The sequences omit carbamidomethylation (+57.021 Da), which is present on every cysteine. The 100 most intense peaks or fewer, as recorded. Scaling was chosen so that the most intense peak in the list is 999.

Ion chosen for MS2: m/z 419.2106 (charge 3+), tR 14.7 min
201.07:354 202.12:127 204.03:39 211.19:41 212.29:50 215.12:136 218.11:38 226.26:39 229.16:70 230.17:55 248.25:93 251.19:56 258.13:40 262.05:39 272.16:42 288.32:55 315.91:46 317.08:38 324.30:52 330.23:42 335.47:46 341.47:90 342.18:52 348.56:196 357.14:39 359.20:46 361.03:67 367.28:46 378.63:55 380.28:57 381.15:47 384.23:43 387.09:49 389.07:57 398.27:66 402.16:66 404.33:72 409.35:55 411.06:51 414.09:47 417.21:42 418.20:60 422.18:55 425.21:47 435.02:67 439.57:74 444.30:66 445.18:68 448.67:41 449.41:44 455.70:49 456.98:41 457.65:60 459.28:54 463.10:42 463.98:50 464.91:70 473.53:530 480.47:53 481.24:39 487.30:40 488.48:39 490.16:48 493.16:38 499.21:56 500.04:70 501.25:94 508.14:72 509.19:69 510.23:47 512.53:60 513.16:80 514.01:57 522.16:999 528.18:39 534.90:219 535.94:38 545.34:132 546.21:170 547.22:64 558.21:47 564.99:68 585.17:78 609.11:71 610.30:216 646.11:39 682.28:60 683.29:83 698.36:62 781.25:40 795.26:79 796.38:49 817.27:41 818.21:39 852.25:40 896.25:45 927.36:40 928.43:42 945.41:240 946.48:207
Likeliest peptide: (pyro)-QPGNETADTVLK, probability 0.90
Elemental formula: C53H86N14O21
Calculated monoisotopic mass: 1254.6092 Da
Bonds covered: 3 of 11
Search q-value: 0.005
Protein: Prefoldin subunit 3 (VBP1, P61758)
Organism: Homo sapiens
Residues whose order the peaks leave open: Q1-T6, D8-T9, V10-K12
Fragment annotation:
- 610.30: b(6)
- 546.21: b(11)-H2O 2+
- 248.25: b(3)-H2O
- 341.47: b(7) 2+
- 359.20: y(3)

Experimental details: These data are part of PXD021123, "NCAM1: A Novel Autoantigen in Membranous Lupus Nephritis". Source organism: Homo sapiens. Proteins were subjected to digestion with trypsin. Data were collected on Orbitrap Fusion Lumos. Fragments were measured at unit resolution, so match them within 0.5 m/z.